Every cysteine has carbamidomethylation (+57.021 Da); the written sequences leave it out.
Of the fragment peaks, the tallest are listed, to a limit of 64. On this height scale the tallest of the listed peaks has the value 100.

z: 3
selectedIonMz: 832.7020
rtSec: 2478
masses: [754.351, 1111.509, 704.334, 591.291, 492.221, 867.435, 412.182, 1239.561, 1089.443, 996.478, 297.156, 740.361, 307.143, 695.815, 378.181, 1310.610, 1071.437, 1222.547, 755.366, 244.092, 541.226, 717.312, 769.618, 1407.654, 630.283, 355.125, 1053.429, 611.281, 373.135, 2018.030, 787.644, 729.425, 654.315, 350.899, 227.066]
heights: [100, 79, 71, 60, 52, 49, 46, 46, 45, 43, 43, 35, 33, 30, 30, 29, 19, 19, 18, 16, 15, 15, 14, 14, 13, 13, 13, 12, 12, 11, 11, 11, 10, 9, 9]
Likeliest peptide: EDQSK(gg)GSGDAPAQDELYVNACK (prob. 0.99)
Formula: C101H158N30O42S; Matched intensity: 85%; Backbone bonds with an ion: 12 of 21; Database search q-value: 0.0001; Protein match: Allergin-1 (Milr1, Q3TB92); Measured neutral mass: 2495.084 Da
Ion assignments:
- 227.07: b2-H2O
- 244.09: int DQ
- 297.16: int PAQ
- 307.14: y2
- 355.13: b3-H2O
- 373.14: b3
- 378.18: y3
- 412.18: int PAQD
- 492.22: y4
- 541.23: int PAQDE
- 591.29: y5
- 611.28: y10-H2O²⁺
- 695.82: y12-NH3²⁺
- 704.33: y12²⁺
- 754.35: y6
- 867.44: y7
- 996.48: y8
- 1071.44: b10-H2O
- 1089.44: b10
- 1111.51: y9
- 1222.55: y10-NH3
- 1239.56: y10
- 1310.61: y11
- 1407.65: y12

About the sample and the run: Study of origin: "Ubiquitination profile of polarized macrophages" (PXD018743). The sample derives from Mus musculus. Urea lysis, DTT reduction, iodoacetamide alkylation, trypsin digestion, C18 desalting, K-ε-GG antibody enrichment (PTMScan); nanoLC on 30 cm C18 column, Q Exactive Plus data-dependent top 10, positive mode. Conditions of this sample: material: macrophages; treatment: interleukin-4; extract: K-ε-GG ubiquitin remnant peptide enrichment. Digestion protease: trypsin. Peptide fragmentation: HCD.